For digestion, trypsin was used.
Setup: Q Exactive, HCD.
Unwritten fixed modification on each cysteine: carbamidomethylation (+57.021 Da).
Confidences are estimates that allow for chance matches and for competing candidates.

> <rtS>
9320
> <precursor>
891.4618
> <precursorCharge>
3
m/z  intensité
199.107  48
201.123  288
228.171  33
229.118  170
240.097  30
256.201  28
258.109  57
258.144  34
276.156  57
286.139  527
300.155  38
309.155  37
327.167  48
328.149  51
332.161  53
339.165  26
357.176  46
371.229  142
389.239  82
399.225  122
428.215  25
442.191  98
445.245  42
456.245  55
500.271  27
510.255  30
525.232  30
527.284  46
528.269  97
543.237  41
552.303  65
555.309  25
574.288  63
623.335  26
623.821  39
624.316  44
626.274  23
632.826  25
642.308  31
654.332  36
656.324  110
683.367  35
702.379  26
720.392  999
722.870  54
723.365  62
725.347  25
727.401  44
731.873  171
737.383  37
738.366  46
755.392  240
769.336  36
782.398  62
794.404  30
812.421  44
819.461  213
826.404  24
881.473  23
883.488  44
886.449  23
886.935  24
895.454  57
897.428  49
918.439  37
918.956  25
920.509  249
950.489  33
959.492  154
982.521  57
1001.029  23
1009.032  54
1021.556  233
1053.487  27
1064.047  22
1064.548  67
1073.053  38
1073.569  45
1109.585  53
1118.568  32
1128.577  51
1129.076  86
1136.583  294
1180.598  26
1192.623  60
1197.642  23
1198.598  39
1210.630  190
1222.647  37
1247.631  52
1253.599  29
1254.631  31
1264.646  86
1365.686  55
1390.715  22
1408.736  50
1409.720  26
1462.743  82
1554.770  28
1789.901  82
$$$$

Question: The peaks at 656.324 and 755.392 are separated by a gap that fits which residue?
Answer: The separation is 99.068, consistent with valine (V) at residue mass 99.068.

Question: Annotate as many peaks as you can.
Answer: internal TP (199.107); a(2) (201.123); internal VK (228.171); b(2) (229.118); internal EQ-H2O (240.097); internal EQ (258.109); a(3) (258.144); y(2) (276.156); b(3) (286.139); internal GIE (300.155); internal PTQ-H2O (309.155); internal PTQ (327.167); internal PET (328.149); internal PAY (332.161); internal EQV-H2O (339.165); internal EQV (357.176); y(3)-H2O (371.229); y(3) (389.239); b(4) (399.225); internal GIEQ (428.215); internal PTQD (442.191); internal PAYL (445.245); internal KPET (456.245); a(5) (500.271); b(5)-H2O (510.255); b(5) (528.269); internal PTQDT (543.237); y(4) (552.303); internal PAYLE (574.288); y(5) (623.335); y(11)-H2O(2+) (623.821); y(11)-NH3(2+) (624.316); y(11)(2+) (632.826); b(6) (656.324); y(6)-H2O (702.379); y(6) (720.392); y(13)-H2O(2+) (722.870); y(13)-NH3(2+) (723.365); a(7) (727.401); y(13)(2+) (731.873); b(7)-H2O (737.383); b(7)-NH3 (738.366); b(7) (755.392); y(14)(2+) (782.398); y(7) (819.461); b(15)(2+) (826.404); b(8) (883.488); y(16)-H2O(2+) (886.449); y(16)-NH3(2+) (886.935); y(16)(2+) (895.454); b(17)-NH3(2+) (918.956); y(8) (920.509); y(17)-H2O(2+) (950.489); y(17)(2+) (959.492); y(18)(2+) (1009.032); y(9) (1021.556); y(19)-H2O(2+) (1064.047); y(19)-NH3(2+) (1064.548); y(19)(2+) (1073.053); b(10) (1109.585); y(10)-H2O (1118.568); y(20)-H2O(2+) (1128.577); y(20)-NH3(2+) (1129.076); y(10) (1136.583); b(11)-H2O (1192.623); b(11) (1210.630); b(23)-H2O(2+) (1254.631); y(11) (1264.646); y(12) (1365.686); b(13)-H2O (1390.715); b(13) (1408.736); y(13) (1462.743); y(16) (1789.901)

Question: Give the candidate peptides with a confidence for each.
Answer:
1. DLGIEQVKPETPTQDTTVPAYLEK 99%

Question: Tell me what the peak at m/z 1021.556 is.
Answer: The annotation at m/z 1021.556 is y(9), which stands for the last 9 residues (TTVPAYLEK), charge 1+.

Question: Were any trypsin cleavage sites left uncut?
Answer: No missed cleavages.

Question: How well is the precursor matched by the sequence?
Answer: The calculated m/z is 891.4604, so the error is +1.6 ppm.